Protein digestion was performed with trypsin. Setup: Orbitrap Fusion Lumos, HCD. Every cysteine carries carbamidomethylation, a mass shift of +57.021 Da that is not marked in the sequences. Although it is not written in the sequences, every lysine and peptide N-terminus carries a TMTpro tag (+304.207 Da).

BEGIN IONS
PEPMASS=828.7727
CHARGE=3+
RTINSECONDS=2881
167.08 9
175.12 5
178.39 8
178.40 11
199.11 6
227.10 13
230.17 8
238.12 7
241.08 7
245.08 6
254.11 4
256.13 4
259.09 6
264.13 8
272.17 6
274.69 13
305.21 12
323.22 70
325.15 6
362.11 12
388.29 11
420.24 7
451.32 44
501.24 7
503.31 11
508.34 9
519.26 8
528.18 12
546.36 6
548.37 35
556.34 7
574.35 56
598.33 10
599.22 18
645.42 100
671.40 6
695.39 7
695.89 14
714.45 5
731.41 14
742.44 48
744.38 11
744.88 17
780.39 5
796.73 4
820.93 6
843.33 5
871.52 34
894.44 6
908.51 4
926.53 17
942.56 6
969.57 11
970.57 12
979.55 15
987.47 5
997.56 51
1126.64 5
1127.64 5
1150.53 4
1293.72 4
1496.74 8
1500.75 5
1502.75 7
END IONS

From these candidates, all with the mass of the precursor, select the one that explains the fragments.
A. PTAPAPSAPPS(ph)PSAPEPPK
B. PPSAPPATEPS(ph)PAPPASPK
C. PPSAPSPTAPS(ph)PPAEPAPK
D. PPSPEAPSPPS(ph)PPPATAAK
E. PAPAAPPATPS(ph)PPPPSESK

Answer: A
How many b and y ions does each candidate match? 15 for A, 3 for B, 3 for C, 1 for D and 1 for E.

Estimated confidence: 98%
Peak assignments: int. PE-CO at 199.11; int. PE at 227.10; int. APS-H2O at 238.12; int. APS at 256.13; y2 2+ at 274.69; tag ion at 305.21; y3 2+ at 323.22; int. PPS(ph) at 362.11; y1 at 451.32; b2 at 503.31; a3 at 546.36; y2 at 548.37; b3-H2O at 556.34; b3 at 574.35; y9-H3PO4 2+ at 598.33; y3 at 645.42; b4 at 671.40; y11-H3PO4 2+ at 695.39; a5 at 714.45; b5 at 742.44; y11 2+ at 744.38; y11 2+ 13C at 744.88; y5 at 871.52; b7-H2O at 908.51; b7 at 926.53; y6 at 942.56; a8 at 969.57; a8 13C at 970.57; b8-H2O at 979.55; b8 at 997.56; y8 at 1126.64; y8 13C at 1127.64